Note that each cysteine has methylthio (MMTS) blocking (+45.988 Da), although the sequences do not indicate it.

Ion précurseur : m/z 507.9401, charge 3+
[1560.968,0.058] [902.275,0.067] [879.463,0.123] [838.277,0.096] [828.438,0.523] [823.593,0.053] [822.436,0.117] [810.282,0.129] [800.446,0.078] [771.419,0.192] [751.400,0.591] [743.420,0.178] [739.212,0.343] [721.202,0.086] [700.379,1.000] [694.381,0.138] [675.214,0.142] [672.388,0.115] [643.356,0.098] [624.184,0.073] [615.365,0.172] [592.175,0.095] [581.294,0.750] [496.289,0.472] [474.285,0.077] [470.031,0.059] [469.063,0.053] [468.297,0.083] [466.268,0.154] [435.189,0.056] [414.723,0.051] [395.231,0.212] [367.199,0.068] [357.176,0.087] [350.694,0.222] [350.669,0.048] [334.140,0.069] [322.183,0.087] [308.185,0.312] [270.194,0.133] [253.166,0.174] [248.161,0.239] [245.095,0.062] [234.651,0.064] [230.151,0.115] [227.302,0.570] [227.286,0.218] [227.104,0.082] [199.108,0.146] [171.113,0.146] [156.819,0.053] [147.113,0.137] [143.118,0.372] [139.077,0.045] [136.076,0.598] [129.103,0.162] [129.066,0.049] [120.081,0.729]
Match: LRPEFGAGLDAFTK - 99%
Modified residues: none
Elemental formula: C70H108N18O20
Calculated monoisotopic mass: 1520.7987 Da
Precursor error: -0.2 ppm
Residues the ladder does not order: L1-R2, P3-E4
Peak labels: 120.081 = imm F, 129.066 = internal GA, 129.103 = y1-18, 143.118 = internal GL-28, 147.113 = y1, 171.113 = internal GL, 199.108 = internal PE-28, 227.104 = internal PE, 230.151 = y2-18, 248.161 = y2, 253.166 = b2-17, 270.194 = b2, 322.183 = b5^2, 334.140 = internal EFG, 350.694 = b6^2, 357.176 = internal AGLD, 367.199 = y7-18^2, 395.231 = y3, 414.723 = b8^2, 435.189 = internal DAFT, 466.268 = y4, 468.297 = a4, 496.289 = b4, 581.294 = y5, 615.365 = a5, 643.356 = b5, 672.388 = a6, 694.381 = y6, 700.379 = b6, 743.420 = a7, 751.400 = y7, 771.419 = b7, 800.446 = a8, 822.436 = y8, 828.438 = b8, 879.463 = y9

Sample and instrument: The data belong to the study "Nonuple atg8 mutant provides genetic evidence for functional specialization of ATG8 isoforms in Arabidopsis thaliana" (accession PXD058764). organism=Arabidopsis thaliana. Sample conditions: strain: Col-0; material: seedlings, 7-day-old; extract: streptavidin pull-down of biotinylated proteins, on-bead trypsin digest. The enzyme used for digestion was trypsin. Instrument and fragmentation method: Orbitrap Exploris 480, HCD.